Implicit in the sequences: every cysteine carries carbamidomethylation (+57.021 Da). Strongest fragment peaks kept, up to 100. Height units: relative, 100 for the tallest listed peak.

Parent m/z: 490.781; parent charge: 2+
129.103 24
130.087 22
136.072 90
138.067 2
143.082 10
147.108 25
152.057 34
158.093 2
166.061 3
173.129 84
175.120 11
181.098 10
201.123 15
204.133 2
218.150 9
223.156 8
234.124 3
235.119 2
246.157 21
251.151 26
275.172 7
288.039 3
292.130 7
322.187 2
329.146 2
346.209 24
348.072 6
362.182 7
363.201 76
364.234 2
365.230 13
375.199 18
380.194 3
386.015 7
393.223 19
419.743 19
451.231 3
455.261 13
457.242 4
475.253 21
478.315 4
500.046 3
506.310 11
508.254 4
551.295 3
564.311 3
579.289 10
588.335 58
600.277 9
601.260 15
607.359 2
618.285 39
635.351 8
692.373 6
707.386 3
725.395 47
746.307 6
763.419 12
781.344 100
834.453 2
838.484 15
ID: AALHLEAGAK
Certainty: confident
Close rivals: -
Modified residues: none
Chemical formula: C43H73N13O13
Calculated mass: 979.5451 Da
Matched intensity: 45%
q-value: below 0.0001
Source protein: Glyceraldehyde-3-phosphate dehydrogenase (gap, Q57BF2)
Protein positions: 108-117
Observed mass: 979.547 Da
Interpreted peaks:
mz,ion
218.150,y2
275.172,y3
346.209,y4
475.253,y5
588.335,y6
725.395,y7
363.201,y7²⁺
838.484,y8
419.743,y8²⁺
455.261,y9²⁺
143.082,b2
393.223,b4
506.310,b5
635.351,b6
763.419,b8
834.453,b9
129.103,y1-H2O
130.087,y1-NH3
201.123,y2-NH3
457.242,y5-H2O
707.386,y7-H2O
365.230,a4
478.315,a5
607.359,a6
322.187,internal ALH
329.146,internal EAGA
362.182,internal HLE-H2O
364.234,internal LHL
380.194,internal HLE
451.231,internal HLEA

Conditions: Organism(s): Brucella abortus. The sample: strain: 104-M; material: cells. Digestion: trypsin. Instrument of acquisition: Q Exactive.